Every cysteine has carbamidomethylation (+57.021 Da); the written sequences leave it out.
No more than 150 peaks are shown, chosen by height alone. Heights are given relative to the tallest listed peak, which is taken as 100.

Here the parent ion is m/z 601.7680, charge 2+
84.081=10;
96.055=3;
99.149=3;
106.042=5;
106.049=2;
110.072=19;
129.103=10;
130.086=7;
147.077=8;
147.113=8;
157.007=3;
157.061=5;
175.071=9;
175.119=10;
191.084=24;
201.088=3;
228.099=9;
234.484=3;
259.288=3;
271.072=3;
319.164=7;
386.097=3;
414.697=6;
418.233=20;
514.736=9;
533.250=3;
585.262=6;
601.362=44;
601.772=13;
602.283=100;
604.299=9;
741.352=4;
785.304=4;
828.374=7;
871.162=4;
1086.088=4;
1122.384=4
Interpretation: SSAESHADVGDK 0.99
Mods: none
Mass error: +0.3 ppm
Bonds covered: 8 of 11
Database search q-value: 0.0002
Protein: NAD-specific glutamate dehydrogenase (gdhB2, A0ABY3Z564)
Position in protein: 1152-1163
Species: Streptomyces rimosus
Observed mass: 1201.521 Da
Marked peaks:
- 147.11: y1
- 319.16: y3
- 418.23: y4
- 533.25: y5
- 604.30: y6
- 741.35: y7
- 828.37: y8
- 414.70: y8^2
- 514.74: y10^2
- 175.07: b2
- 785.30: b8
- 129.10: y1-18
- 130.09: y1-17
- 157.06: b2-18
- 228.10: b3-18
- 147.08: a2
- 601.77: prec^2
- 201.09: AE internal
- 84.08: imm K-17
- 110.07: imm H

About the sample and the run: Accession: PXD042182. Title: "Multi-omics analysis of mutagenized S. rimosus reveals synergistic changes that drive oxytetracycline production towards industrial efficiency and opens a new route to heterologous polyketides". The specimen is from Streptomyces rimosus subsp. rimosus. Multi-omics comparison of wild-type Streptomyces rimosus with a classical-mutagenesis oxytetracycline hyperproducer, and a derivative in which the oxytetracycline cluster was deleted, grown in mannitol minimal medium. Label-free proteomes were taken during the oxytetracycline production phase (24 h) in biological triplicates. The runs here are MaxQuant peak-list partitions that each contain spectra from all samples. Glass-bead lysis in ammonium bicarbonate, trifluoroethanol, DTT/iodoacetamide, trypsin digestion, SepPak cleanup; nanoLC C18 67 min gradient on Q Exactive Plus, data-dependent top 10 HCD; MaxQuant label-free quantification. Conditions of this sample: material: cells. Enzyme used for proteolysis: trypsin. Fragment m/z values are singly charged equivalents where a charge could be assigned, and as recorded otherwise.